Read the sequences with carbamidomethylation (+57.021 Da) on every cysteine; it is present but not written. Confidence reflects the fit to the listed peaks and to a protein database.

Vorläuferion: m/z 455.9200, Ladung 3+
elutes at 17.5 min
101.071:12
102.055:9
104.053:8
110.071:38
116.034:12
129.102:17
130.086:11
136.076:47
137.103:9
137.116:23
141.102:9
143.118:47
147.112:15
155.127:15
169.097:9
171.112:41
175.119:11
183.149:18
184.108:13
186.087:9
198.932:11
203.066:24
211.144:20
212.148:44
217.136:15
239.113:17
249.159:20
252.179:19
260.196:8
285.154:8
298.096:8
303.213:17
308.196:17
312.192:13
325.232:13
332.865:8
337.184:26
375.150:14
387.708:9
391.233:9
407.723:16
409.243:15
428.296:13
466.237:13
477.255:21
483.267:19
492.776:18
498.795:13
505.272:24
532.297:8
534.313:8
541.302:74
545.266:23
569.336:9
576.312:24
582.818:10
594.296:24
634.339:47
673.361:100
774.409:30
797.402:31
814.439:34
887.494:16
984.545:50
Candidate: VANPPLTPASDRK
Assignment confidence: 99%
Modifications: none; Chemical formula: C59H100N18O19; Calculated mass: 1364.7412 Da; Precursor mass error: -2.2 ppm; Matched intensity: 44%; Species: Homo sapiens; Residues the ladder does not order: V1-A2, S10-D11
Explained peaks:
673.36,y6
541.30,y10^2
984.55,y9
143.12,a2
171.11,b2
774.41,y7
337.18,y6^2
576.31,y5
505.27,y4
492.78,y9^2
308.20,int(PPL)
303.21,y2
129.10,y1-H2O
887.49,y8
147.11,y1
409.24,int(PPLT)
312.19,int(PLT)
130.09,y1-NH3
387.71,y7^2
285.15,b3
532.30,y10-H2O^2

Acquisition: Sample organism: Homo sapiens. Digestion: trypsin. Fragmentation was done with HCD.